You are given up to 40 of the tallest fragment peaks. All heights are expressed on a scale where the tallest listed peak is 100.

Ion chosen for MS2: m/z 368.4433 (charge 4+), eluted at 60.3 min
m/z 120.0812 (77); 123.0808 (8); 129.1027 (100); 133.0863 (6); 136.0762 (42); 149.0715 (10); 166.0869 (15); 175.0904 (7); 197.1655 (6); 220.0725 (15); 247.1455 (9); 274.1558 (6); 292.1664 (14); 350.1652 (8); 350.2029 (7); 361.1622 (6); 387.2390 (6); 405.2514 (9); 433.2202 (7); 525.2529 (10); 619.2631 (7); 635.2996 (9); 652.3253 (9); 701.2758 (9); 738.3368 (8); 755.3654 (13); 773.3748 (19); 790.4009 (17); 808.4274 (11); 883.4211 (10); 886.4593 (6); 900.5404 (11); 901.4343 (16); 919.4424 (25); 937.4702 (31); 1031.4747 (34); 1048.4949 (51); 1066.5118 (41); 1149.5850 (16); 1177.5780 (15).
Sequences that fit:
1. KYLEERAMRQF: secure
Calculated monoisotopic mass: 1469.7449 Da
Bonds covered: 6 of 10
Precursor neutral mass: 1469.744 Da
Labelled peaks: 120.0812: Imm-F, 136.0762: Imm-Y, 166.0869: y1, 274.1558: b2-H2O, 292.1664: b2, 387.2390: b3-H2O, 405.2514: b3, 433.2202: y3-NH3, 635.2996: y5-NH3, 652.3253: y5, 808.4274: y6, 937.4702: y7, 1048.4949: y8-H2O, 1066.5118: y8

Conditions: Taxonomy: Homo sapiens. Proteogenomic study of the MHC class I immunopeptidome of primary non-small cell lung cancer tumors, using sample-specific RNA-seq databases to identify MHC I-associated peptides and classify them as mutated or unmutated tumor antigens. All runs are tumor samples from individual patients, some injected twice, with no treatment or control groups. The sample: material: lung tumor tissue; clinical group: non-small cell lung carcinoma; extract: MHC class I immunoprecipitation (W6/32), eluted peptides. No protease was added before measurement. For these measurements the instrument was orbitrap.